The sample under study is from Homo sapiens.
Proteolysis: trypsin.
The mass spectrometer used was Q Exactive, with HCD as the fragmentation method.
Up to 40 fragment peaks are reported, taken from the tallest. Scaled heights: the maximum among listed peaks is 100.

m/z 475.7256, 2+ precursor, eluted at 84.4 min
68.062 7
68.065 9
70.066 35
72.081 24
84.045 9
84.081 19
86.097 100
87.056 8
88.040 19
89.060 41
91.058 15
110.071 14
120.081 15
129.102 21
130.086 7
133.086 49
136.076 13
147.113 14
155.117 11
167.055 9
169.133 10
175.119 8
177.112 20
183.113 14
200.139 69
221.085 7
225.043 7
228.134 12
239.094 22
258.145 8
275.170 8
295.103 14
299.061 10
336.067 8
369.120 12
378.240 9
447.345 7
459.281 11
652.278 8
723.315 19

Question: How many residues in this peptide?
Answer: Peptide length = 8 residues.

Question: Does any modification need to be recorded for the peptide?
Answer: Yes. What should be reported: methylthio (MMTS) blocking on C5.

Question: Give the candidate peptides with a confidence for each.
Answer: NLADC[Methylthio]LQK
Probability: 0.99
Next best: none found

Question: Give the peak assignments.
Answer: immonium Q-NH3 = 84.05 | immonium K-NH3 = 84.08 | immonium L/I = 86.10 | a1+ = 87.06 | immonium D = 88.04 | y1-H2O+ = 129.10 | y1-NH3+ = 130.09 | y1+ = 147.11 | a2+ = 200.14 | b2+ = 228.13 | y2-NH3+ = 258.15 | y2+ = 275.17 | int(ADC[Methylthio]) = 336.07 | y5+ = 652.28 | y6+ = 723.32

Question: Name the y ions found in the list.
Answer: y1, y2, y5 and y6.

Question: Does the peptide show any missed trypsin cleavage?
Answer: Missed cleavages: none.

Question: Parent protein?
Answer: Large ribosomal subunit protein mL62 (MRPL58, Q14197), residues 146 to 153.